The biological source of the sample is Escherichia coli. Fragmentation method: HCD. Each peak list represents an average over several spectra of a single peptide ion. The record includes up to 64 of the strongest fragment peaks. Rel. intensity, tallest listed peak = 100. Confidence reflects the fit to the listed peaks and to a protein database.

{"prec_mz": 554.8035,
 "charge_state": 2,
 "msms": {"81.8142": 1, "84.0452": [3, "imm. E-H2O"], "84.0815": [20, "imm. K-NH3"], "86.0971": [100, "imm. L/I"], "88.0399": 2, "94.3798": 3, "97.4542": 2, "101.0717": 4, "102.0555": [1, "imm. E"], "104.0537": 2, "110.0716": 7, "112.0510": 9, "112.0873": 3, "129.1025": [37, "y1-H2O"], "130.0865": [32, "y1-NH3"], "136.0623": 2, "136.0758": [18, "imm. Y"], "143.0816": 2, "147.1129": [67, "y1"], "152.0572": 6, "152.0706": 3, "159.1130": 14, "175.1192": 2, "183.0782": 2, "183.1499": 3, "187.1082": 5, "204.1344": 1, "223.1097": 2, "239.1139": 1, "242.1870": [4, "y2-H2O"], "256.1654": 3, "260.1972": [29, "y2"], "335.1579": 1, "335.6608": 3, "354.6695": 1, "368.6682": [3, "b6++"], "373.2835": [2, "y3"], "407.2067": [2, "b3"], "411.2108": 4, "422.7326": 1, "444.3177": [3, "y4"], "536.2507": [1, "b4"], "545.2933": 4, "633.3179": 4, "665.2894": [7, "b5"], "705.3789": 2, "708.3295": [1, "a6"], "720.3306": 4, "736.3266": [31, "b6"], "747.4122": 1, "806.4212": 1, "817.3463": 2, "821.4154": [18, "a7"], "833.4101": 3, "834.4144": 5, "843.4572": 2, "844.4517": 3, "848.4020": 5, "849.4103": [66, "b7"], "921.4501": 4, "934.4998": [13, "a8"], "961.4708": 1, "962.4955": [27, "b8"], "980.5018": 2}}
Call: AYR(ox)EEAIIK
Probability: 0.99
Next best: nothing close
Mods: oxidation on R3; Calculated monoisotopic mass: 1107.5924 Da; Share of listed intensity explained: 78%; Protein's organism: Escherichia coli